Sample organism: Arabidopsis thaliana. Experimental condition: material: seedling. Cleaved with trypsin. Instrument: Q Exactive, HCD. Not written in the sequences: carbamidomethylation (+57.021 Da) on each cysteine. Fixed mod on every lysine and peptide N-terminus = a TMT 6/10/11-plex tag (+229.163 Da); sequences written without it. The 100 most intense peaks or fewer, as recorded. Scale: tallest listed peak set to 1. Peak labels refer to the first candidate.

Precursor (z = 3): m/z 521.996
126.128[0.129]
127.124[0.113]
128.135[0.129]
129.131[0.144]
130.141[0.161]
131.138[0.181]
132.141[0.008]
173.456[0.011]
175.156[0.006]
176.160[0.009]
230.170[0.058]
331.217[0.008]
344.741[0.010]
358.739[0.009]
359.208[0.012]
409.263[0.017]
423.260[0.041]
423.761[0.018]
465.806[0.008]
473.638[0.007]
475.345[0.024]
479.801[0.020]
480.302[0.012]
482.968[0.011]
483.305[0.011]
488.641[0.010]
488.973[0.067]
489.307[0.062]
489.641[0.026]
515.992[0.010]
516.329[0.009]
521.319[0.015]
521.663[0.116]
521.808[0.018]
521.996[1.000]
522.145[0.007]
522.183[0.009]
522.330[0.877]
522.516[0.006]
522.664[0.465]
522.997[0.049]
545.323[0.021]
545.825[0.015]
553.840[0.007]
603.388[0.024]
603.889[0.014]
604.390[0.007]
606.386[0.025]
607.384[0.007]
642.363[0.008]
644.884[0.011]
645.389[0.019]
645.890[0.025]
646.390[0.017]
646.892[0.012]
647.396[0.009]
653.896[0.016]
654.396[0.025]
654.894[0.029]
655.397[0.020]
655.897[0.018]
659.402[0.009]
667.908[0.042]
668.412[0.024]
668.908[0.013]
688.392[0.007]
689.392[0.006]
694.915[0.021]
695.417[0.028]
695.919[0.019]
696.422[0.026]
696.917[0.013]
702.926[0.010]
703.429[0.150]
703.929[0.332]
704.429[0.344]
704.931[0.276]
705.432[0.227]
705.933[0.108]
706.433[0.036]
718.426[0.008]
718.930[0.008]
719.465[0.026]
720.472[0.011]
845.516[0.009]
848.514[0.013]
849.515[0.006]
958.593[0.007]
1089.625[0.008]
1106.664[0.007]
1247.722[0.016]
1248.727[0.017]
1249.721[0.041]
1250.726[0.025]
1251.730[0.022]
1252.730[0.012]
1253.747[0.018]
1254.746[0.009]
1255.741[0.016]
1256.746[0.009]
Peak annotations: reporter ion = 126.128, reporter ion = 127.124, reporter ion = 128.135, reporter ion = 129.131, reporter ion = 130.141, reporter ion = 131.138, reporter ion isotope = 132.141, whole tag = 230.170, a1 = 331.217, b2(2+) = 358.739, b1 = 359.208, b3(2+) = 423.260, b3(2+) isotope = 423.761, y2 = 475.345, b4(2+) = 479.801, b4(2+) isotope = 480.302, parent-H2O(3+) = 515.992, parent-H2O(3+) isotope = 516.329, parent(3+) = 521.996, parent(3+) isotope = 522.330, parent(3+) 2nd isotope = 522.664, parent(3+) 3rd isotope = 522.997, b5(2+) = 545.323, b5(2+) isotope = 545.825, y6(2+) = 603.388, y6(2+) isotope = 603.889, y6(2+) 2nd isotope = 604.390, y3 = 606.386, y3 isotope = 607.384, y4 = 719.465, y4 isotope = 720.472, b3 = 845.516, y5 = 848.514, y5 isotope = 849.515, b4 = 958.593, b5 = 1089.625
Candidates:
1. EKELMKV (prob. 90%)
Explained intensity: 59%; Bonds covered: 5 of 6; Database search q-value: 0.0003; Neutral mass: 1562.966 Da; Order not fixed by the main ion series: K6-V7